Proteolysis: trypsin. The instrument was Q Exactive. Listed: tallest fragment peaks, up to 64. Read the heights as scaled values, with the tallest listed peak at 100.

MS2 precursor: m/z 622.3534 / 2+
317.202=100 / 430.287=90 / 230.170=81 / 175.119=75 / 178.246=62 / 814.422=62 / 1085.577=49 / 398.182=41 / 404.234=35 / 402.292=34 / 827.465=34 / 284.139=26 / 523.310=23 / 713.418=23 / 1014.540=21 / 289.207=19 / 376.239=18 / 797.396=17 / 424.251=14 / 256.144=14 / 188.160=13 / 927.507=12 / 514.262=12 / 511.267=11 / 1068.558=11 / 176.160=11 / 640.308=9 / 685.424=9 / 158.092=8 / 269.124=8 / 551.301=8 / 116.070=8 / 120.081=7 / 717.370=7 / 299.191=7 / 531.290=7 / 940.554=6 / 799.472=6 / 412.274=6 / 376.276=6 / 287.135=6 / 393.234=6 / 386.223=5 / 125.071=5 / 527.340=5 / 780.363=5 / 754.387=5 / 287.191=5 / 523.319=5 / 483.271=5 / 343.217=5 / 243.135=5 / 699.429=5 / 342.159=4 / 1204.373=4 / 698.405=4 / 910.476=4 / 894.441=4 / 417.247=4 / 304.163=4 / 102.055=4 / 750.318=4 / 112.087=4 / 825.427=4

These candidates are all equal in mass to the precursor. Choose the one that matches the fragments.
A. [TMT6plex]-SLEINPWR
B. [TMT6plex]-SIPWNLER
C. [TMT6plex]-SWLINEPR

Candidate B. Matched fragment ions of the b and y series: 5 for A, 13 for B and 3 for C.

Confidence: 0.99
Fragment matches:
317.20  b1
430.29  b2
230.17  cleaved tag
175.12  y1
814.42  y6
398.18  PWN internal
402.29  a2
827.47  b5
284.14  PW internal
713.42  b4
289.21  a1
797.40  y6-NH3
256.14  PW-CO internal
927.51  y7
514.26  y4-NH3
511.27  IPWN internal
640.31  PWNLE internal
685.42  a4
158.09  y1-NH3
717.37  y5
531.29  y4
940.55  b6
799.47  a5
412.27  b2-H2O
287.14  y2-NH3
527.34  b3
243.14  LE internal
910.48  y7-NH3
417.25  y3
304.16  y2
102.06  imm E
112.09  imm R-NH3